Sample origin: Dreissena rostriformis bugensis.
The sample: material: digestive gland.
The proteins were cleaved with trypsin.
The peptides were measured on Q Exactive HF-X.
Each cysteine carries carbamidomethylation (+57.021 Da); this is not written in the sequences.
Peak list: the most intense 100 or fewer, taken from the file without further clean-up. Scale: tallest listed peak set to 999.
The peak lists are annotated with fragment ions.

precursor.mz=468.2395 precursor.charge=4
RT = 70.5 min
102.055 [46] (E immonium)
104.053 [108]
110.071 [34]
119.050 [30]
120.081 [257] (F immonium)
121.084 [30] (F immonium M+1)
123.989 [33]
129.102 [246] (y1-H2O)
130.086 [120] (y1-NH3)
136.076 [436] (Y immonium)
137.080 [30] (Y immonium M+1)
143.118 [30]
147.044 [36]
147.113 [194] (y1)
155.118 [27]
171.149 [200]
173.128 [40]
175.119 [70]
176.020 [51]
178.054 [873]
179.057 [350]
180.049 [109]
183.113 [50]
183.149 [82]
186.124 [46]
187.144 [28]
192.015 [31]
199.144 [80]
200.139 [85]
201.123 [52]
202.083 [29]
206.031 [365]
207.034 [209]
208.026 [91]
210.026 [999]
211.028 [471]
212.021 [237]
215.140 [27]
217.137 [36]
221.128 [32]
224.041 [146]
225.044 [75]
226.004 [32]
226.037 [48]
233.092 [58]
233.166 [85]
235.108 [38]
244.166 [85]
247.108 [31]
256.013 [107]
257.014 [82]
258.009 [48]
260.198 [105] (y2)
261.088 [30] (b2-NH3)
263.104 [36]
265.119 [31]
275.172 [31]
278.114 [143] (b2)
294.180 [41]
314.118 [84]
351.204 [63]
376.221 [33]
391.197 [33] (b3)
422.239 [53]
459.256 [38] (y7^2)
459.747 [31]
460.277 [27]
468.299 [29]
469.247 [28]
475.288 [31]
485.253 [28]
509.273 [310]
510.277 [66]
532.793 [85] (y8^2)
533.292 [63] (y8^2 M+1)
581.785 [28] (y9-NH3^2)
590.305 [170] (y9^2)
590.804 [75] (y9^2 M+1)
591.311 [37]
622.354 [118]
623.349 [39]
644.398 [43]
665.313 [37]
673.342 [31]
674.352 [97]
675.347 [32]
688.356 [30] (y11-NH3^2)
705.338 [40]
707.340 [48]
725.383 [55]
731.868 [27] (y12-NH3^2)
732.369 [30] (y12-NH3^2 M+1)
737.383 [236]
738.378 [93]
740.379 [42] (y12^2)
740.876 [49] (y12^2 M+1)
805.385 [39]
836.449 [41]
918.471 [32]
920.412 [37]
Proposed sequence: YNLSNVDFDRKEELK, 99%
Chemical formula: C82H128N22O28
Calculated mass: 1868.9268 Da
Intensity explained: 23%
Backbone bonds with an ion: 7 of 14
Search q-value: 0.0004
From protein: Ciliary microtubule inner protein 2C (DPMN_083800, A0A9D4BIM9)
Residues whose order the peaks leave open: Y1-N2, S4-V6, D9-E13